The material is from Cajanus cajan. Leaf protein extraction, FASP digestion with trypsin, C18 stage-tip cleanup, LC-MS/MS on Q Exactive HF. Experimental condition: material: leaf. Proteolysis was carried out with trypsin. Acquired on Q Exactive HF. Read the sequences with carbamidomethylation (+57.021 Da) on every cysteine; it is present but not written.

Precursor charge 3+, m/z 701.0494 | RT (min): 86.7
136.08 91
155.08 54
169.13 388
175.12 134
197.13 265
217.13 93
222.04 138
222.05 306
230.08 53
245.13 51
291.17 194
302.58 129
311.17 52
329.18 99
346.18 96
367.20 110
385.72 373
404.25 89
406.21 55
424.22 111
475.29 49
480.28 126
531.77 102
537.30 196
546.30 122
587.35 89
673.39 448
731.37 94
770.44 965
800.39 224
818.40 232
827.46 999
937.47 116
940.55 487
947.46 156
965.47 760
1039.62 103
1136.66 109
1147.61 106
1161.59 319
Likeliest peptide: KAEPFTGSFPVLGPPTAISGK [99%]
Modified residues: none
Error: +0.4 ppm
Explained intensity: 82%
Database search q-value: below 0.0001
Species: Cajanus cajan
Measured neutral mass: 2100.126 Da
Order taken from the database: K1-E3, P4-G7, P15-T16, S19-K21
Assigned peaks: {"internal GP": 155.08, "internal PV-CO": 169.13, "internal PV": 197.13, "internal PF-CO": 217.13, "internal PF": 245.13, "y3": 291.17, "b3-H2O": 311.17, "b3": 329.18, "internal PFT": 346.18, "internal PPTA": 367.20, "y8++": 385.72, "y4": 404.25, "y5": 475.29, "internal PPTAI": 480.28, "b10++": 531.77, "y7": 673.39, "b7": 731.37, "y8": 770.44, "b8-H2O": 800.39, "b8": 818.40, "y9": 827.46, "a9": 937.47, "y10": 940.55, "b9-H2O": 947.46, "b9": 965.47, "y11": 1039.62, "y12": 1136.66, "b11": 1161.59}